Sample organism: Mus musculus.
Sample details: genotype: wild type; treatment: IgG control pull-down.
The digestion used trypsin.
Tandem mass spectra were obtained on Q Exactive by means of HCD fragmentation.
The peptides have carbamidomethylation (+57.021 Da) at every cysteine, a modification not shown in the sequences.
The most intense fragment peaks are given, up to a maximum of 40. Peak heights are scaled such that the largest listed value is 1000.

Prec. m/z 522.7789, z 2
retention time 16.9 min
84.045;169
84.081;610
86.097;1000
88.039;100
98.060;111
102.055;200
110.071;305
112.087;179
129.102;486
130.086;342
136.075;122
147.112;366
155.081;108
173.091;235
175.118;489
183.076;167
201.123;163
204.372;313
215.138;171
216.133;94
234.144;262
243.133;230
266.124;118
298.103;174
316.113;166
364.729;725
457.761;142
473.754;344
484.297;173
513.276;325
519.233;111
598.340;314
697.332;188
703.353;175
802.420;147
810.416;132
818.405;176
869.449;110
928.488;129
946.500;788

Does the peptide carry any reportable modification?
None.

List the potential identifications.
{"LEVALSCPR": "firm, 99%"}

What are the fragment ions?
84.045 immonium E-H2O, 86.097 immonium L/I, 102.055 immonium E, 112.087 immonium R-NH3, 175.118 y1+, 215.138 a2+, 243.133 b2+, 519.233 y4+, 703.353 y6+, 802.420 y7+

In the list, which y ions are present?
y1, y4, y6 and y7.

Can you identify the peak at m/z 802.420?
Assignment for m/z 802.420: y7+, i.e. the last 7 residues (VALSCPR), charge 1+.

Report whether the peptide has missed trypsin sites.
No missed sites.